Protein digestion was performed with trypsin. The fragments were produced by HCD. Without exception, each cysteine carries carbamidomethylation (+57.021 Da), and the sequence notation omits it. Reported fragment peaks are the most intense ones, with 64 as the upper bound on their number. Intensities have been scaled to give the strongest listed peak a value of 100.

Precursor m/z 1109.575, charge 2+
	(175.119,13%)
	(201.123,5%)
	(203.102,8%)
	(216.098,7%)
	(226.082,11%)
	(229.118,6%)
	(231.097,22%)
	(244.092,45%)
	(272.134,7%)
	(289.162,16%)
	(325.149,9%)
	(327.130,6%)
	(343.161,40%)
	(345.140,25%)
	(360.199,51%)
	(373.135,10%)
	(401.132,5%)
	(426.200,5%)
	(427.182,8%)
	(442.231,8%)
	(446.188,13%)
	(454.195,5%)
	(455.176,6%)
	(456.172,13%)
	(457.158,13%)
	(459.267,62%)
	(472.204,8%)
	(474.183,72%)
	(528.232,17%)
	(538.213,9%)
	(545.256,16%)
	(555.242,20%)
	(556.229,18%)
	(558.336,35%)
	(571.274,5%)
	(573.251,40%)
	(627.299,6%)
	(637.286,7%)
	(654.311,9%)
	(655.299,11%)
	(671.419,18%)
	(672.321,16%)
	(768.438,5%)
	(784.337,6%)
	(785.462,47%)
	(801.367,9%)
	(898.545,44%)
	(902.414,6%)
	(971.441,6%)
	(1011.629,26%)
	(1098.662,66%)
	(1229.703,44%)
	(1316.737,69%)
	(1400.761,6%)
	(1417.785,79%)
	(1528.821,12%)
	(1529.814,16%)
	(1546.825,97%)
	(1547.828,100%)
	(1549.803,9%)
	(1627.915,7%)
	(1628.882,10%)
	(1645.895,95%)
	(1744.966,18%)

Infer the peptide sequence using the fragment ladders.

In neutral form, the 2+ precursor at m/z 1109.575 has a mass of 2217.135 Da.

Stepping through the y ions from the C-terminus, beginning from water plus a proton (19.018):
y1 175.119: +156.101 = R
y2 289.162: +114.043 = N
y3 360.199: +71.037 = A
y4 459.267: +99.068 = V
y5 558.336: +99.069 = V
y6 671.419: +113.083 = L/I
y7 785.462: +114.043 = N
y8 898.545: +113.083 = L/I
y9 1011.629: +113.084 = L/I
y10 1098.662: +87.033 = S
y11 1229.703: +131.041 = M
y12 1316.737: +87.034 = S
y13 1417.785: +101.048 = T
y14 1546.825: +129.040 = E
y15 1645.895: +99.070 = V
y16 1744.966: +99.071 = V
From the end of the y ladder to the whole peptide (MH+): 473.18 = a stretch of undetermined residues

b ions in order from the N-terminus, measured from a proton (1.007):
b2 231.097: +230.090 = a gap, perhaps E + T, or M + V
b3 345.140: +114.043 = N
b4 474.183: +129.043 = E
b5 573.251: +99.068 = V
b6 672.321: +99.070 = V
b7 801.367: +129.046 = E
b8 902.414: +101.047 = T

That gives <230.090>NEVVETSMSLLNLVVANR; these steps do not settle the rest. Mass does not tell L from I, so L stands for either.

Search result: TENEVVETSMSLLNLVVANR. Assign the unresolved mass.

230.090 = TE (calculated 230.090)
The whole peptide comes to 2217.131 Da, against 2217.135 measured.

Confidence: 99%
Fragment assignments: y1 = 175.119, int SL = 201.123, a2 = 203.102, int EN-CO = 216.098, int EN-H2O = 226.082, int EV = 229.118, b2 = 231.097, int EN = 244.092, y2-NH3 = 272.134, y2 = 289.162, int NEV-H2O = 325.149, b3-H2O = 327.130, int NEV = 343.161, b3 = 345.140, y3 = 360.199, int ENE = 373.135, int NEVV = 442.231, a4 = 446.188, b4-H2O = 456.172, b4-NH3 = 457.158, y4 = 459.267, int ENEV = 472.204, b4 = 474.183, a5 = 545.256, b5-H2O = 555.242, b5-NH3 = 556.229, y5 = 558.336, b5 = 573.251, b6-H2O = 654.311, b6-NH3 = 655.299, y6 = 671.419, b6 = 672.321, y7-NH3 = 768.438, b7-NH3 = 784.337, y7 = 785.462, b7 = 801.367, y8 = 898.545, b8 = 902.414, y9 = 1011.629, y10 = 1098.662, y11 = 1229.703, y12 = 1316.737, y13-NH3 = 1400.761, y13 = 1417.785, y14-H2O = 1528.821, y14-H2O 13C = 1529.814, y14 = 1546.825, y14 13C = 1547.828, y15 = 1645.895, y16 = 1744.966